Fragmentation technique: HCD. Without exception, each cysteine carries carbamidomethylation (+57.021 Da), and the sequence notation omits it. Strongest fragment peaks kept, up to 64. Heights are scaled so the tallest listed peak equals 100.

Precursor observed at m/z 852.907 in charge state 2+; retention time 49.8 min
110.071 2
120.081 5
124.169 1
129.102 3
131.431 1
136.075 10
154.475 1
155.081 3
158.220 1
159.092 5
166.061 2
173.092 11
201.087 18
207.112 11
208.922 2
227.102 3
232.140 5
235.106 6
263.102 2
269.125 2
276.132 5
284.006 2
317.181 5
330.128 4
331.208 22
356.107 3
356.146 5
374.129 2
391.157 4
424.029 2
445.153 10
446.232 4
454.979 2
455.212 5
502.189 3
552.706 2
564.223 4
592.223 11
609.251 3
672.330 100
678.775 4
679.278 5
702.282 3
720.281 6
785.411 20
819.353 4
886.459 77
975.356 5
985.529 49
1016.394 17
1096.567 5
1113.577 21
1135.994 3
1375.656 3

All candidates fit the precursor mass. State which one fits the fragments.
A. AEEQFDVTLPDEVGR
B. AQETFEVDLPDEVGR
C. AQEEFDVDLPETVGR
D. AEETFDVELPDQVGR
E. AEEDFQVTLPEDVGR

Choose E, AEEDFQVTLPEDVGR. Counting the matched b and y ions gives 10 for A, 4 for B, 6 for C, 4 for D and 14 for E.

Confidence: almost certain, 99%
Annotated peaks: immonium F at 120.081; a2+ at 173.092; b2+ at 201.087; PE internal at 227.102; y2+ at 232.140; DF-CO internal at 235.106; DF internal at 263.102; FQ internal at 276.132; b3+ at 330.128; y3+ at 331.208; DFQ internal at 391.157; b4+ at 445.153; y4+ at 446.232; LPED internal at 455.212; b5+ at 592.223; y6+ at 672.330; b6+ at 720.281; y7+ at 785.411; b7+ at 819.353; y8+ at 886.459; y9+ at 985.529; y10-NH3+ at 1096.567; y10+ at 1113.577